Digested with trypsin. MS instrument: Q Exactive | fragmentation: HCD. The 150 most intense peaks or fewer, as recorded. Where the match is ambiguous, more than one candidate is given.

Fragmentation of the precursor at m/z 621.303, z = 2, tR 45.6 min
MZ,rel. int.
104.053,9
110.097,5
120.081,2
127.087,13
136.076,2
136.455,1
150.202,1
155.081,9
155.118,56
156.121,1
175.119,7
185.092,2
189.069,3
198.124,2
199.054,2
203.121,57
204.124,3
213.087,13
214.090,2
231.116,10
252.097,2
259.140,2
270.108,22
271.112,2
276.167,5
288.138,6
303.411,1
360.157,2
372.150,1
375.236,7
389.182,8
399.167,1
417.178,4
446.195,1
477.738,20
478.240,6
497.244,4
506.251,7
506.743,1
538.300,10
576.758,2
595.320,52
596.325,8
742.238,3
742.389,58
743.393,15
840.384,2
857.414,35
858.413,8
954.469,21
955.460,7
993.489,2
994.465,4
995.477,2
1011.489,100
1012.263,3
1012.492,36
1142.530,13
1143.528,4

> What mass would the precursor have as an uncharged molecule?
1240.591 Da, i.e. (m/z − 1.00728) × 2.

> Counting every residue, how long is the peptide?
The peptide has 11 residues.

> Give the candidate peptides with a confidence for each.
* VMGPDFGYVTR (confidence 99%)

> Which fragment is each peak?
104.05 is immonium M | 120.08 is immonium F | 127.09 is GP-CO internal | 136.08 is immonium Y | 155.08 is GP internal | 175.12 is y1 | 185.09 is PD-CO internal | 189.07 is MG internal | 203.12 is a2 | 204.12 is a2 isotope | 213.09 is PD internal | 214.09 is PD internal isotope | 231.12 is b2 | 259.14 is y2-NH3 | 270.11 is GPD internal | 271.11 is GPD internal isotope | 276.17 is y2 | 288.14 is b3 | 360.16 is PDF internal | 375.24 is y3 | 417.18 is GPDF internal | 477.74 is y8++ | 478.24 is y8++ isotope | 497.24 is y9-H2O++ | 506.25 is y9++ | 538.30 is y4 | 595.32 is y5 | 596.33 is y5 isotope | 742.39 is y6 | 743.39 is y6 isotope | 840.38 is y7-NH3 | 857.41 is y7 | 858.41 is y7 isotope | 954.47 is y8 | 993.49 is y9-H2O | 994.47 is y9-NH3 | 995.48 is y9-NH3 isotope | 1011.49 is y9 | 1012.49 is y9 isotope | 1142.53 is y10 | 1143.53 is y10 isotope

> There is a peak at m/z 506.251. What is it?
m/z 506.251 is y9++: the last 9 residues (GPDFGYVTR), charge 2+.

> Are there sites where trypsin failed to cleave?
Zero missed sites.

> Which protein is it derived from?
Protein-arginine deiminase type-4 (PADI4, Q9UM07), residues 384 to 394.

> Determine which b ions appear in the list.
b2 and b3.